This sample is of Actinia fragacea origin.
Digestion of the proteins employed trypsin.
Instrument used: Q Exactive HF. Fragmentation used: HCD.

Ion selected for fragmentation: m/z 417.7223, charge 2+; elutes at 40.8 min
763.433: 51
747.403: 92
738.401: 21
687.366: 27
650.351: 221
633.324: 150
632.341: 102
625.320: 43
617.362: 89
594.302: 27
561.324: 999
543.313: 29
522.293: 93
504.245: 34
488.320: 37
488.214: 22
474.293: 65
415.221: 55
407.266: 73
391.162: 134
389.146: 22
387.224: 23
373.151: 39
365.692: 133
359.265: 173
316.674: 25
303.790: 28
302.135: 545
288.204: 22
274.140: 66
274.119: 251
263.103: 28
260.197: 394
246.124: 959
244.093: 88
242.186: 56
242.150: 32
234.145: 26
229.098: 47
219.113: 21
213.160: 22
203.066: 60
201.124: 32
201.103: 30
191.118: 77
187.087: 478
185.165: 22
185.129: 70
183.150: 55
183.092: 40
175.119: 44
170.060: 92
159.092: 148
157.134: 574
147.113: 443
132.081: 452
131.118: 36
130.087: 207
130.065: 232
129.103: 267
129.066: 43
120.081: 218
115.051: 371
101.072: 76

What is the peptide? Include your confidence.
SWSDVLK, 99%

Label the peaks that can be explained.
y1-H2O (129.103), y1-NH3 (130.087), y1 (147.113), imm(W) (159.092), internal VL-CO (185.165), internal SD (203.066), internal VL (213.160), y2-H2O (242.186), a2 (246.124), y2 (260.197), b2 (274.119), internal SDV (302.135), y3 (359.265), y6-NH3²⁺ (365.692), internal WSD (389.146), internal SDVL (415.221), y4 (474.293), internal WSDV (488.214), y5-H2O (543.313), y5 (561.324), y6 (747.403)

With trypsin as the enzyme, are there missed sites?
There are none.

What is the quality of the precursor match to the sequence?
Theoretical m/z 417.7214; mass error +2.1 ppm.